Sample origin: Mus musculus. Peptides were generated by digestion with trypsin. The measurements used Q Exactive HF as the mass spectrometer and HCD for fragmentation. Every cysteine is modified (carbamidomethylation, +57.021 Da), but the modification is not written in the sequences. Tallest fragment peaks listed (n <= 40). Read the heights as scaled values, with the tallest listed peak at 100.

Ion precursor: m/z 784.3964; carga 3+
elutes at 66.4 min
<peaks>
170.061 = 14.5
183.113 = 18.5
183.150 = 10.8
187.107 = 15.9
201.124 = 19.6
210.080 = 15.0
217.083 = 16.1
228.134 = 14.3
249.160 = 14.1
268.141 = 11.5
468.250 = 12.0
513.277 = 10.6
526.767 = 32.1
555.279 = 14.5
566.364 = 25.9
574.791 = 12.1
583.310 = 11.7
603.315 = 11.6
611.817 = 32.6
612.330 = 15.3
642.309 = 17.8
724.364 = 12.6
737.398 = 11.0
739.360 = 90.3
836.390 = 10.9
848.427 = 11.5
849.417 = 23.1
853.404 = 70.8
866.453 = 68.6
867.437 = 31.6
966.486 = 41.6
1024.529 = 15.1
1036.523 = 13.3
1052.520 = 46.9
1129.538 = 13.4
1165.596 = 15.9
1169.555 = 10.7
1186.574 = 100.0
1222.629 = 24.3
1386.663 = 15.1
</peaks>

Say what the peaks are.
y11 1186.574
y7 739.360
y8 853.404
b8 866.453
b9 1052.520
y9 966.486
b11++ 611.817
b9++ 526.767
b11 1222.629
b8-NH3 849.417
y6 642.309
b10 1165.596
a9 1024.529
y5 555.279
IN internal 228.134
y10 1129.538
b10-NH3++ 574.791
y4 468.250
b10++ 583.310
b11-NH3++ 603.315
b8-H2O 848.427
b2-NH3 268.141
b7 737.398
y8-NH3 836.390
y11-NH3 1169.555

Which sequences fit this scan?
{"QRPGQGLEWIGYINPSSGYTK": "99%"}

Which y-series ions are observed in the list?
y4, y5, y6, y7, y8, y9, y10 and y11.

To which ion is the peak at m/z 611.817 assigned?
Assignment for m/z 611.817: b11++, i.e. the first 11 residues (QRPGQGLEWIG), charge 2+.

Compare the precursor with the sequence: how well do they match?
Computed m/z 784.3975, giving -1.4 ppm error.